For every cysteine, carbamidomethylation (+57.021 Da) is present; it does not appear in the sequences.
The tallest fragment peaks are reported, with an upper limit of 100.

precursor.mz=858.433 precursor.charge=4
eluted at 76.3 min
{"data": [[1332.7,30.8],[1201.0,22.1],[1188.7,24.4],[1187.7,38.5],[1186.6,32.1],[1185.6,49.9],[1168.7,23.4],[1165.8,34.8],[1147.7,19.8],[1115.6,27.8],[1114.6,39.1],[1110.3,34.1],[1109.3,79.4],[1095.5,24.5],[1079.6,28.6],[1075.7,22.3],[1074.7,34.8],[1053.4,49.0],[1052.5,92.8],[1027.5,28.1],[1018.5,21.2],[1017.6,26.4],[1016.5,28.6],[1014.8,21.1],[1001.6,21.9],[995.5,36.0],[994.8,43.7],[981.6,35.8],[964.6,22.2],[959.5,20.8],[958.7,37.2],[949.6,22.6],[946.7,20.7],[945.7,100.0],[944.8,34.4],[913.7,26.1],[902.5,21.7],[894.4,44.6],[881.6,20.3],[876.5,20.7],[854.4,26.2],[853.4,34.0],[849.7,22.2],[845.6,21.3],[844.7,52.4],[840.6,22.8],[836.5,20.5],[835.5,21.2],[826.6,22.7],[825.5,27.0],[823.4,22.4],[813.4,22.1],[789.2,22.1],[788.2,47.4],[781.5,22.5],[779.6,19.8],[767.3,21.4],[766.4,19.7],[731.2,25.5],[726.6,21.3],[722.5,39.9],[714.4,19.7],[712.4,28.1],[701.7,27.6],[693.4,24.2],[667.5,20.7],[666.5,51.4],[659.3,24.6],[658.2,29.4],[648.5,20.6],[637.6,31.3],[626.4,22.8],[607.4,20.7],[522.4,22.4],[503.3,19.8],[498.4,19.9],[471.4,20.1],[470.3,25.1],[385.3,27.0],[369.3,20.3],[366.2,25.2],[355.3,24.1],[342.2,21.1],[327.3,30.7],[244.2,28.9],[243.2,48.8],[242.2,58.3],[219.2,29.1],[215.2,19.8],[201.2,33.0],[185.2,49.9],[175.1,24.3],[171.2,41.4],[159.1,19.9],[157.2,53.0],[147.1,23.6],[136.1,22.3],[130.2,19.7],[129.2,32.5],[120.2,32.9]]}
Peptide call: ALEALKEFNEEGALEVLNQFASSDLSHVQNK
Confidence: very strong, 99%
Close rivals: none
PTMs: none; Theoretical neutral mass: 3429.7052 Da; Share of listed intensity explained: 30%; Backbone bonds with an ion: 17 of 30; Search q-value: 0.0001
Annotated peaks: immonium F (120.2), y1-H2O (129.2), y1 (147.1), a2 (157.2), b2 (185.2), b4 (385.3), y4-H2O or a5 (470.3), b5 (498.4), y5-H2O (607.4), b6 (626.4), b12(2+) (666.5), y6 (712.4), y14(2+) (788.2), b15(2+) (823.4), y7 (825.5), y15(2+) (844.7), y16(2+) (894.4), b8 (902.5), y17(2+) (958.7), b9 or y27(3+) (1016.5), y9 (1027.5), y10 (1114.6), y10+i (1115.6), y11-NH3 (1168.7), y11 (1185.6), y11+i (1186.6), y12 (1332.7)

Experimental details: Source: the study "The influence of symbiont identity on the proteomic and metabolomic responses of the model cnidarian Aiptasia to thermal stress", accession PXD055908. Organism(s): Exaiptasia diaphana. The proteins underwent trypsin digestion. Mass spectrometer: Orbitrap Fusion Lumos. Fragmentation method: HCD. Expect fragment mass errors of up to 0.5 m/z.